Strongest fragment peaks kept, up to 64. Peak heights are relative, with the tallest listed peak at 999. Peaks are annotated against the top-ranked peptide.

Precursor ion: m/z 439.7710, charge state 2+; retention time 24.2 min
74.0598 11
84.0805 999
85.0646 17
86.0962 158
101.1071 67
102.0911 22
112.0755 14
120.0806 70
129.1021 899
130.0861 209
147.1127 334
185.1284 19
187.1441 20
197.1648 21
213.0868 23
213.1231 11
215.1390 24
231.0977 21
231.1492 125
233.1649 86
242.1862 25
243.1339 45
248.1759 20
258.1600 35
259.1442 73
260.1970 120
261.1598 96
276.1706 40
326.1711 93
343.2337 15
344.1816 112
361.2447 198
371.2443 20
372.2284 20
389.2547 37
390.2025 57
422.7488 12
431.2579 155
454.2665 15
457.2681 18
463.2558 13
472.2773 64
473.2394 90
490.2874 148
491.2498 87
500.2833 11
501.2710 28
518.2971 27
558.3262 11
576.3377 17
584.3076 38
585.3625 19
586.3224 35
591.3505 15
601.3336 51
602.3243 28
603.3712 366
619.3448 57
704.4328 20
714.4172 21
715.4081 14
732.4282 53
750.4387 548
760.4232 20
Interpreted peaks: 147.1127 y1, 260.1970 y2, 361.2447 y3, 490.2874 y4, 603.3712 y5, 750.4387 y6, 276.1706 b2, 389.2547 b3, 518.2971 b4, 619.3448 b5, 732.4282 b6, 129.1021 y1-18, 130.0861 y1-17, 242.1862 y2-18, 343.2337 y3-18, 472.2773 y4-18, 585.3625 y5-18, 258.1600 b2-18, 259.1442 b2-17, 371.2443 b3-18, 372.2284 b3-17, 500.2833 b4-18, 501.2710 b4-17, 601.3336 b5-18, 602.3243 b5-17, 714.4172 b6-18, 715.4081 b6-17, 101.1071 a1, 248.1759 a2, 591.3505 a5, 704.4328 a6, 431.2579 prec-17(2+), 187.1441 internal-TL-28, 213.0868 internal-ET-18, 215.1390 internal-TL, 231.0977 internal-ET, 233.1649 internal-FI-28, 243.1339 internal-IE, 261.1598 internal-FI, 326.1711 internal-IET-18, 344.1816 internal-IET, 390.2025 internal-FIE, 457.2681 internal-IETL, 491.2498 internal-FIET, 74.0598 imm. T, 84.0805 imm. K-17, 86.0962 imm. L/I, 120.0806 imm. F
First choice: KFIETLK (75%) or KFLETLK (20%)
I/L variants: identical fragment masses.

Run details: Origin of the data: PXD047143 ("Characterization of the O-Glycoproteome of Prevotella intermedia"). The sample under study is from Prevotella intermedia ATCC 25611 = DSM 20706. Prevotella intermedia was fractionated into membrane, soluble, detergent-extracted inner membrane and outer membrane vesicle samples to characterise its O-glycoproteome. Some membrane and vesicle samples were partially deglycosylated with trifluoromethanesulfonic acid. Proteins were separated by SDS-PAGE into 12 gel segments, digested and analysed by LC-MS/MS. Digestion was done with trypsin. Data were collected on Orbitrap Fusion Lumos.